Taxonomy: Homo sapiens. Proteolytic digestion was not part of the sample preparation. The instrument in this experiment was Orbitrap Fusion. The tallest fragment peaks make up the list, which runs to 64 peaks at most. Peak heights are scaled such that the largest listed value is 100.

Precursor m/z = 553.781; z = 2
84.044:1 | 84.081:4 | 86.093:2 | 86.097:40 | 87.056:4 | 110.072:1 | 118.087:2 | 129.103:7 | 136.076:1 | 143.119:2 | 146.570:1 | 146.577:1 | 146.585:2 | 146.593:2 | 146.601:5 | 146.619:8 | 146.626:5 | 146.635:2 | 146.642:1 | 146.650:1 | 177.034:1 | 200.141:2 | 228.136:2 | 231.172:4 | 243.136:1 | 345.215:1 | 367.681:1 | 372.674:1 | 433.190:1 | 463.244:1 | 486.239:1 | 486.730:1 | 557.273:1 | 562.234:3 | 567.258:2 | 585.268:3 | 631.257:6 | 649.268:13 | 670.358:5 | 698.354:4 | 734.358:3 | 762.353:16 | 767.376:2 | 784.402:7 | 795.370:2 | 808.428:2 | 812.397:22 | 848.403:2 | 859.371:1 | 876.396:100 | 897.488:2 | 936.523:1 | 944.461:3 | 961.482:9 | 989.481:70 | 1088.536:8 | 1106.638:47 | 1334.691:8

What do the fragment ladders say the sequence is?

Precursor m/z = 553.781, charge = 2+, neutral mass = 1105.547 Da.

With water plus a proton (19.018) as the starting point, the y ladder from the C-terminus reads:
y1 118.087: +99.069 = V
y2 231.172: +113.085 = L/I
y3 345.215: +114.043 = N
From the last y ion up to MH+: 761.34 = an unresolved gap

Stepping through the b ions from the N-terminus, beginning from a proton (1.007):
b? 433.190: +432.183 = an unresolved gap
b? 562.234: +129.044 = E
b? 649.268: +87.034 = S
b? 762.353: +113.085 = L/I
b? 876.396: +114.043 = N
b? 989.481: +113.085 = L/I
Last b ion to whole peptide (MH+, less water): 99.06 = V

Putting the steps together: (432.183 Da)ESLNLV. This is not a full sequence. I and L are not distinguished.

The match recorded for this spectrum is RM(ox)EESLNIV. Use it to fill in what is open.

- RM(ox)E: calculated 432.179, observed 432.183
Peptide mass: 1105.544 Da (calculated).

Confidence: 0.99
Peak labels: 84.044 immonium E-18; 86.097 immonium L/I; 87.056 immonium N; 118.087 y1; 200.141 int(LN-28); 228.136 int(LN); 231.172 y2; 345.215 y3; 372.674 b6-18(2+); 433.190 b3; 486.239 b8-18(2+); 486.730 b8-17(2+); 562.234 b4; 585.268 b5-64; 631.257 b5-18; 649.268 b5; 698.354 b6-64; 734.358 a6; 762.353 b6; 812.397 b7-64; 848.403 a7; 859.371 b7-17; 876.396 b7; 961.482 a8; 989.481 b8